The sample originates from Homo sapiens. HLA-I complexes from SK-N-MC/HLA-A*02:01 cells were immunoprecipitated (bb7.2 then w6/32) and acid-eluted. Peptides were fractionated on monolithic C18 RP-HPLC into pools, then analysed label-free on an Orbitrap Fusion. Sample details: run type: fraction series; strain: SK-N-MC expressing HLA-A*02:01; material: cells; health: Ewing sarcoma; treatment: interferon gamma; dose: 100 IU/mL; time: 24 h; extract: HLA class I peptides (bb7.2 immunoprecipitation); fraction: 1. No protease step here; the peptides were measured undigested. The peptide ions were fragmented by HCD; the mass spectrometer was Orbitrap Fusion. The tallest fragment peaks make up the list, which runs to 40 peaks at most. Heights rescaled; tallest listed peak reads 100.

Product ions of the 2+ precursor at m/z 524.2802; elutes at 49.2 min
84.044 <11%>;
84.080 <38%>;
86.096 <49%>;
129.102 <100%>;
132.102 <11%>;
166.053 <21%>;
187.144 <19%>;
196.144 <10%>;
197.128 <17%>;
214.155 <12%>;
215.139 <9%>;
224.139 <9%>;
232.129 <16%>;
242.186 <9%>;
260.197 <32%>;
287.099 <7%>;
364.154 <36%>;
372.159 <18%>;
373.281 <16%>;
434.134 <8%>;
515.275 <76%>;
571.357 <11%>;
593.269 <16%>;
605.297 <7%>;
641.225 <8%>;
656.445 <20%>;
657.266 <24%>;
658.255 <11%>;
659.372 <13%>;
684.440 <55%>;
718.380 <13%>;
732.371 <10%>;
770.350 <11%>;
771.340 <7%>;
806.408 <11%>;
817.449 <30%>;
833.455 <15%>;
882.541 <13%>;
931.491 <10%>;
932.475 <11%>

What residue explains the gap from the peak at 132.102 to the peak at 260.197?
Gap: 128.095 | Match: lysine (K) | Residue mass: 128.095

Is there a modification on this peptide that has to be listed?
Modifications to report: none.

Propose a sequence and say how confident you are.
QLNCSELKL (0.99)

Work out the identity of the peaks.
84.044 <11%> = E-H2O immonium;
84.080 <38%> = K-NH3 immonium;
86.096 <49%> = L/I immonium;
129.102 <100%> = none;
132.102 <11%> = y1;
166.053 <21%> = none;
187.144 <19%> = none;
196.144 <10%> = none;
197.128 <17%> = none;
214.155 <12%> = a2;
215.139 <9%> = none;
224.139 <9%> = b2-H2O;
232.129 <16%> = none;
242.186 <9%> = y2-H2O;
260.197 <32%> = y2;
287.099 <7%> = none;
364.154 <36%> = none;
372.159 <18%> = none;
373.281 <16%> = y3;
434.134 <8%> = internal NCSE;
515.275 <76%> = precursor-H2O 2+;
571.357 <11%> = none;
593.269 <16%> = none;
605.297 <7%> = none;
641.225 <8%> = none;
656.445 <20%> = none;
657.266 <24%> = b6-H2O;
658.255 <11%> = b6-NH3;
659.372 <13%> = none;
684.440 <55%> = none;
718.380 <13%> = none;
732.371 <10%> = none;
770.350 <11%> = b7-H2O;
771.340 <7%> = b7-NH3;
806.408 <11%> = y7;
817.449 <30%> = none;
833.455 <15%> = none;
882.541 <13%> = none;
931.491 <10%> = none;
932.475 <11%> = none
Probable second peptide in the scan: TLIRSIPTM(ox) (2+), giving y1 at 166.053 | b2 at 215.139 | y3 at 364.154 | b5 at 571.357 | b6 at 684.440 | y7 at 833.455 | b8 at 882.541